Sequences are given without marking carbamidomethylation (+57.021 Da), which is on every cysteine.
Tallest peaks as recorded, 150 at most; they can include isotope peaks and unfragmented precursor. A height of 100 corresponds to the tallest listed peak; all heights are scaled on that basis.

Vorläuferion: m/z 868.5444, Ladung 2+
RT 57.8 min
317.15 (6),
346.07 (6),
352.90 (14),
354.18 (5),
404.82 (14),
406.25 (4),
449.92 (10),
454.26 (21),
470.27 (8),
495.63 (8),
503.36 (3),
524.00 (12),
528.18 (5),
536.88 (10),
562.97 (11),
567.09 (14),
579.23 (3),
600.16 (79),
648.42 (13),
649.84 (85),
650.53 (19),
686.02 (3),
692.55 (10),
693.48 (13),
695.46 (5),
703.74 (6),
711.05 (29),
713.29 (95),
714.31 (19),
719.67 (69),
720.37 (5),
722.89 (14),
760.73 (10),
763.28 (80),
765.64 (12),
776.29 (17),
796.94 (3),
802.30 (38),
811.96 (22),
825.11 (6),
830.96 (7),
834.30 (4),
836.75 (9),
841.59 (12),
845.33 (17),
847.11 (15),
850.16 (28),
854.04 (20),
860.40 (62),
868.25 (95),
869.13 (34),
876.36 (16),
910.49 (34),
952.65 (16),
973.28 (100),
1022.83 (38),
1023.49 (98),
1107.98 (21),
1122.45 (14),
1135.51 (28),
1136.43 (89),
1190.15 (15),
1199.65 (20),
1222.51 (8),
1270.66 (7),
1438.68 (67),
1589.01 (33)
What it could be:
1) IAIPAALLLFIPADAVK - high, 99%
Modifications: none
Molecular formula: C85H142N18O20
Calculated mass: 1735.0648 Da
Intensity explained: 50%
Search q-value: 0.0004
Protein match: PTS system mannose-specific IIC component (C8U37_10882, A0A2T5IL07)
Protein positions: 152-168
Species: Trichococcus patagoniensis
Observed mass: 1735.074 Da
Residues whose order the peaks leave open: P4-A5, A13-D14, A15-K17
What each peak is:
ion	m/z
y3	317.15
y5	503.36
y6	600.16
y7	713.29
y8	860.40
y9	973.28
y11	1199.65
y12	1270.66
y14	1438.68
y14++	719.67
y15++	776.29
y16++	811.96
b8	763.28
b9	876.36
b10	1023.49
b11	1136.43
y7 13C	714.31

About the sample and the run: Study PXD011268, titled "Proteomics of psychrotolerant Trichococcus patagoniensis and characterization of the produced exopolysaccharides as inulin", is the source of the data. Sample from Trichococcus patagoniensis. Recorded for this sample: strain: DSM 18806T; material: cells; treatment: growth at 30 °C; extract: French press lysate, in-gel tryptic digest; fraction: gel slice c. Digestion enzyme: trypsin. Data were collected with CID fragmentation on LTQ Orbitrap. MS2 resolution: low (0.5 m/z tolerance).